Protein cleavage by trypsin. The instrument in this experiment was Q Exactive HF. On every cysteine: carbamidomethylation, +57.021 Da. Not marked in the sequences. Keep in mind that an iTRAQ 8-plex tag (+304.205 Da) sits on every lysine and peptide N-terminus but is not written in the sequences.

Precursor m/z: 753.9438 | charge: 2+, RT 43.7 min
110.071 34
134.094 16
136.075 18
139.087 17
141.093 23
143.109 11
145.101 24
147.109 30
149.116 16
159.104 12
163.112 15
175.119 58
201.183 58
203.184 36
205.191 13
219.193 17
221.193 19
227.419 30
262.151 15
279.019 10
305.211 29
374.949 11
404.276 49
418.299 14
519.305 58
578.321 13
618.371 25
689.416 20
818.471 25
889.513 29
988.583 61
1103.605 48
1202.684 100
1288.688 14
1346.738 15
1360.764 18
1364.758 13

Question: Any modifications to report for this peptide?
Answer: No modification to report.

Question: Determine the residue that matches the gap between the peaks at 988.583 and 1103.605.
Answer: The gap is 115.022, which matches aspartate (D), residue mass 115.027.

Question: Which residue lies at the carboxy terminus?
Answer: That is arginine (R).

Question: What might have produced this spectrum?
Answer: VDVAISTSALAR (0.99)

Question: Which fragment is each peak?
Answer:
y10	988.58
y1	175.12
b2	519.31
b1	404.28
y11	1103.61
b6	889.51
cleaved tag	305.21
b3	618.37
y8	818.47
b4	689.42

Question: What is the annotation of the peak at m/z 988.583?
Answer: The peak at m/z 988.583 belongs to y10, i.e. the last 10 residues (VAISTSALAR), charge 1+.